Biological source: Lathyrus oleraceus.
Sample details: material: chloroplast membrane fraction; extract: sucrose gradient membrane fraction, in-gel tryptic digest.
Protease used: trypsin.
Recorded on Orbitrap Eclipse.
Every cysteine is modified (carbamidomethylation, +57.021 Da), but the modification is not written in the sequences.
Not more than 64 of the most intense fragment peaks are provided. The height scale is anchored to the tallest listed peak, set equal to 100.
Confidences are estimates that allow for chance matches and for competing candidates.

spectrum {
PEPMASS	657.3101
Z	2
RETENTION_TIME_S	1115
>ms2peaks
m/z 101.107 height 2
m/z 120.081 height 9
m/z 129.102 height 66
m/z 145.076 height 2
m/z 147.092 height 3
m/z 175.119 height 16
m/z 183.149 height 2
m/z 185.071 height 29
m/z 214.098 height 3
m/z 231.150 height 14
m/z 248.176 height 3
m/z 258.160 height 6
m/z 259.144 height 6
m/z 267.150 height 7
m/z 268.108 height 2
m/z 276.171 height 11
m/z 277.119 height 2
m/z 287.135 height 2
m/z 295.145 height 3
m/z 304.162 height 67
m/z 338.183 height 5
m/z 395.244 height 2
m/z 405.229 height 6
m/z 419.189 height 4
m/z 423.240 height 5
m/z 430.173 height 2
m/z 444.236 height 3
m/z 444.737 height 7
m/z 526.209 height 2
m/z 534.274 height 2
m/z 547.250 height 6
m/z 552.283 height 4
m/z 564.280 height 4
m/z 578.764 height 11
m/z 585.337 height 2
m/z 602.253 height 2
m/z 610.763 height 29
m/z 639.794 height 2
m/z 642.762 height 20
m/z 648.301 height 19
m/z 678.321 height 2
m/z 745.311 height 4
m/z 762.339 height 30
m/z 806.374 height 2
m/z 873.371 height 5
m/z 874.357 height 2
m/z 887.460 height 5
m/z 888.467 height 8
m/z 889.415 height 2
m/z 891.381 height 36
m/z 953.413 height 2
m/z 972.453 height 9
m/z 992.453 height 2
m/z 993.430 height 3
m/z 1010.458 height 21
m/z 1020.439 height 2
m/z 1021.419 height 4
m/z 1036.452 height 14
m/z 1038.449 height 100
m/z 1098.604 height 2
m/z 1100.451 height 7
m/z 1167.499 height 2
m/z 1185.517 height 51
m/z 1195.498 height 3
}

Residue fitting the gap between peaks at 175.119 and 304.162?
A residue mass of 129.043, that of glutamate (E), matches the observed gap of 129.043.

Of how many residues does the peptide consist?
Peptide length = 10 residues.

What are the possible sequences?
KFFENTQDER, almost certain

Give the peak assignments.
* 175.119 = y1
* 304.162 = y2
* 419.189 = y3
* 547.250 = y4
* 648.301 = y5
* 762.339 = y6
* 891.381 = y7
* 1038.449 = y8
* 1185.517 = y9
* 276.171 = b2
* 423.240 = b3
* 552.283 = b4
* 1010.458 = b8
* 287.135 = y2-NH3
* 745.311 = y6-NH3
* 873.371 = y7-H2O
* 874.357 = y7-NH3
* 1020.439 = y8-H2O
* 1021.419 = y8-NH3
* 1167.499 = y9-H2O
* 258.160 = b2-H2O
* 259.144 = b2-NH3
* 405.229 = b3-H2O
* 534.274 = b4-H2O
* 992.453 = b8-H2O
* 993.430 = b8-NH3
* 101.107 = a1
* 248.176 = a2
* 395.244 = a3
* 267.150 = int(FF-CO)
* 277.119 = int(FE)
* 295.145 = int(FF)
* 120.081 = F immonium

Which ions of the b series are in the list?
b2, b3, b4 and b8.

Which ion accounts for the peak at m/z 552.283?
m/z 552.283 is b4: the first 4 residues (KFFE), charge 1+.